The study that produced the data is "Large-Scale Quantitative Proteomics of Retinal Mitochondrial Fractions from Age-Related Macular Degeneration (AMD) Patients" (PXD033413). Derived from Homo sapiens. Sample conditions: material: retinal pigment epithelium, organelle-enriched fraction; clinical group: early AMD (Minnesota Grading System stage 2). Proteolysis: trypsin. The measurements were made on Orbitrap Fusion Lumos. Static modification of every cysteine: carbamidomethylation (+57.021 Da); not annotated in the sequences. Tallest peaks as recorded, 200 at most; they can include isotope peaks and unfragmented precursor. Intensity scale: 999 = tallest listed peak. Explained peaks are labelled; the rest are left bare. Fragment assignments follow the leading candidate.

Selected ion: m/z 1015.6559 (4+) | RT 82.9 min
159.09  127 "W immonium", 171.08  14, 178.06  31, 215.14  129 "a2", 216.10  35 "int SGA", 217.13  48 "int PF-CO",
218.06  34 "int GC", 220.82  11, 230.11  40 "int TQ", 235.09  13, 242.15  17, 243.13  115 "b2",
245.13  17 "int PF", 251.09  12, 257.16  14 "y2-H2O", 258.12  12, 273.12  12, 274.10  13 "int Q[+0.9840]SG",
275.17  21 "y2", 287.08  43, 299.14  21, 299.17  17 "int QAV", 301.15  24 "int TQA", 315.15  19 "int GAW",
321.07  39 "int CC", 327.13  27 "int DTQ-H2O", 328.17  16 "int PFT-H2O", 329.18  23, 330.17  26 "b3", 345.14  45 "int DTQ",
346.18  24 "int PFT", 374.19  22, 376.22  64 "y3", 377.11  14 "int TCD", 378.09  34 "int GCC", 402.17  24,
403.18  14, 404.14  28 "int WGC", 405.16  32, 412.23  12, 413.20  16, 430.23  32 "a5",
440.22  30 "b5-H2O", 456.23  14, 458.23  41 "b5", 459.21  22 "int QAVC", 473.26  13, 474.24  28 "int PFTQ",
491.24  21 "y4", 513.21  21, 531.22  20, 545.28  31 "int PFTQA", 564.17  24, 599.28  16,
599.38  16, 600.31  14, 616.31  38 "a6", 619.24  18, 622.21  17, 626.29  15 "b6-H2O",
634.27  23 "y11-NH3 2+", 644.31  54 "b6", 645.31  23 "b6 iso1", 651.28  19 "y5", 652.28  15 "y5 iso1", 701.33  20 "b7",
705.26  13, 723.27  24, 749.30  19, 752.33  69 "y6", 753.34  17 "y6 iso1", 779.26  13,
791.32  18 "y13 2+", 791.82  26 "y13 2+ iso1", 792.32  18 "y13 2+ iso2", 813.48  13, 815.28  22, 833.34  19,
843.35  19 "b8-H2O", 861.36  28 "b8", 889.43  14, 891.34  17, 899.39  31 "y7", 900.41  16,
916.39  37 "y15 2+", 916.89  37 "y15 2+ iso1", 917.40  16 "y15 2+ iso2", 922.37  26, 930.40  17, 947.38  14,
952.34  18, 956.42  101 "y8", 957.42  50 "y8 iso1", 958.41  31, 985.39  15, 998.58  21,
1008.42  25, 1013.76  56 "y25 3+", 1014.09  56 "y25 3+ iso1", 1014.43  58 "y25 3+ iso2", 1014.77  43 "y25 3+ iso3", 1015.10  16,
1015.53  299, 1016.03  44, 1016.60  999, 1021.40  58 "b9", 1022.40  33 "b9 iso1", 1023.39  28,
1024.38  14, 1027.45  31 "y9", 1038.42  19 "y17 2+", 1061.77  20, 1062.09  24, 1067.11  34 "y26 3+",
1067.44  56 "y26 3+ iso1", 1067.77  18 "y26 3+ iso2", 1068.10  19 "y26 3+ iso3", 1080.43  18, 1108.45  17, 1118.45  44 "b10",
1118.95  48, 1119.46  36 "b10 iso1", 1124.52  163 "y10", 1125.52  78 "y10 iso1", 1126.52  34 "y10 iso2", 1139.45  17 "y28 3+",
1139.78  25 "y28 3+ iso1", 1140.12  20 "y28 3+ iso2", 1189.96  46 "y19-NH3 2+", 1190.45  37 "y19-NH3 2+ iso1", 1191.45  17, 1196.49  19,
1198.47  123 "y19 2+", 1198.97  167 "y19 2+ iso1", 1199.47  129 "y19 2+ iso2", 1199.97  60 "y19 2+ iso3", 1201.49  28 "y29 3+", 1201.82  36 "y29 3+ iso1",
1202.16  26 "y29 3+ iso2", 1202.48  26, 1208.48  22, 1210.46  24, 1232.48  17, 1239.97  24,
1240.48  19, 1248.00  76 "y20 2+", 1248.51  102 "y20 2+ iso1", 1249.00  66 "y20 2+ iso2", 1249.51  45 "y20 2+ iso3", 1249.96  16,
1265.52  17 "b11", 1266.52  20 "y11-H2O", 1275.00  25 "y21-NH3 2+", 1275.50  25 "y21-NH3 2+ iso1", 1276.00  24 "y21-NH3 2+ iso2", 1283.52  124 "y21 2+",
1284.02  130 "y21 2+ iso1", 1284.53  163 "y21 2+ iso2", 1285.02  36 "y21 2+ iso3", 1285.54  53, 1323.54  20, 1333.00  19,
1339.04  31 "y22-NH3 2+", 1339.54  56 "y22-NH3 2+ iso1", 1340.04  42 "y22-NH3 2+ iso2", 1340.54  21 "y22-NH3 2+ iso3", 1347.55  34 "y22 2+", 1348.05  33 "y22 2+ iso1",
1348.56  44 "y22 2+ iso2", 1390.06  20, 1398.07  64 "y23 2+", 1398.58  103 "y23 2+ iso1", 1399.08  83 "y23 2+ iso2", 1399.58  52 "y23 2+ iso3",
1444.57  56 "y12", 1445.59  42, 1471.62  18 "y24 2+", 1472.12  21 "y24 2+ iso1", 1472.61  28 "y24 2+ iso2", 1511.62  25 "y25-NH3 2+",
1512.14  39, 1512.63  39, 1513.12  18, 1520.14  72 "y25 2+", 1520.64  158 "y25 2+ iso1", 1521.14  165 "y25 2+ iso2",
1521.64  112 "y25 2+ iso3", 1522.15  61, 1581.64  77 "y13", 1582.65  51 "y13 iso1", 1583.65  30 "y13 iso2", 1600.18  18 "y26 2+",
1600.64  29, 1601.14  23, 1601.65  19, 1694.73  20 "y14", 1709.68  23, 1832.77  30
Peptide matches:
  LQ[+0.9840]SGAWGCCPFTQAVCCEDHIHCCPAGFTCDTQK (98%)
Modified residues: deamidation on Q2
Elemental formula: C167H247N49O56S7
Calculated monoisotopic mass: 4058.6031 Da
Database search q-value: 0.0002
From protein: Progranulin (GRN, P28799)
Observed mass: 4058.594 Da
Order taken from the database: L1-Q2, G4-A5, E18-D19, Q33-K34